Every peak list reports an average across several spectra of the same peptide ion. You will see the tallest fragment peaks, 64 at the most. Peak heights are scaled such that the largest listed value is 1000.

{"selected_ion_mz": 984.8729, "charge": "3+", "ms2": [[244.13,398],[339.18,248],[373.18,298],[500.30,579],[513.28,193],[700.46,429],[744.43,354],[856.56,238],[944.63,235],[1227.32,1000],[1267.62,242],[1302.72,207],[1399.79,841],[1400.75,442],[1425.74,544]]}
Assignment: VSTLVVAEHEGGFVKPSSLSALAAAEAIAK (weak, 60%) or anything else (weak, 40%)
Annotated peaks: 744.43 is y8, 1302.72 is y14, 1399.79 is y15, 700.46 is y15++, 944.63 is y20++, 1227.32 is y25++, 500.30 is b5, 1425.74 is b14, 513.28 is y5-H2O, 373.18 is y8++ or a4, 1400.75 is y15 iso1

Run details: The analysed material came from Zea mays. Fragmentation mode: HCD. Fragments were measured at unit resolution, so match them within 0.5 m/z.